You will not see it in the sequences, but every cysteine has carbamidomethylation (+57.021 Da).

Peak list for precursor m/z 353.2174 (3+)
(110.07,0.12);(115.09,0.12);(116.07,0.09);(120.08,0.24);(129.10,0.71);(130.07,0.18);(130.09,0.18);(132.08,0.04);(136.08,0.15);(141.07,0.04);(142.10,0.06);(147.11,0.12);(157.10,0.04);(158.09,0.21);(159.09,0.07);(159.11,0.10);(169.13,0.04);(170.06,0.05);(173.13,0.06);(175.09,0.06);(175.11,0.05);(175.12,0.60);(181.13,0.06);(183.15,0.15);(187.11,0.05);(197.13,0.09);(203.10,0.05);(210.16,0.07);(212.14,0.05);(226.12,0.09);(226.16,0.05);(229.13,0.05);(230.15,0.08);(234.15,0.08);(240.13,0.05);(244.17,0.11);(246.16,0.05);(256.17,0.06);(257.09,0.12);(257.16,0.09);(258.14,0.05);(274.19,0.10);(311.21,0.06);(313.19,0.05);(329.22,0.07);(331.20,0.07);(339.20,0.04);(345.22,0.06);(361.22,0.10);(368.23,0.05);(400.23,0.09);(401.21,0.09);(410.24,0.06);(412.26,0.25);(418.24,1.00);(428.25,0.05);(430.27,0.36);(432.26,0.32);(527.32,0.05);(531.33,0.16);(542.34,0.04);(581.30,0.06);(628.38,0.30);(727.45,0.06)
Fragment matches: 175.12 y1 +R; 274.19 y2 +V; 361.22 y3 +S; 418.24 y4 +G; 531.33 y5 +L; 628.38 y6 +P; 727.45 y7 +V; 203.10 b2 +TT; 331.20 b3 +K; 430.27 b4 +V; 527.32 b5 +P; 158.09 y1-NH3; 257.16 y2-NH3; 400.23 y4-H2O; 401.21 y4-NH3; 313.19 b3-H2O; 157.10 b3-H2O(2+); 412.26 b4-H2O; 175.11 a2; 159.11 internal SV-CO; 169.13 internal VP-CO; 187.11 internal SV; 197.13 internal VP; 212.14 internal TK-H2O; 230.15 internal TK; 240.13 internal LGS-H2O; 258.14 internal LGS; 311.21 internal TKV-H2O; 329.22 internal TKV
Top candidate: TTKVPLGSVR (confident, 99%)
Molecular formula: C46H84N14O14
Monoisotopic mass: 1056.6291 Da
Mass error: +1.2 ppm
Matched intensity: 53%
Neutral mass: 1056.630 Da
Order not fixed by the main ion series: none

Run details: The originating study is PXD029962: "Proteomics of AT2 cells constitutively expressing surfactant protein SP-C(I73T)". Species of origin: Mus musculus. AT2 cells isolated, proteins extracted by MPLEx, reduced, alkylated, trypsin digested, C18 desalted; nanoLC (70 cm C18) on Q Exactive HF-X, data-dependent HCD, label-free. Sample conditions: strain: C57BL/6J; material: isolated lung alveolar type 2 cells; genotype: Sftpc I73T knock-in with Emc3 deletion in AT2 cells (I73T/CreERT;Emc3 flox/flox). The digesting enzyme was trypsin. Fragmentation type: HCD.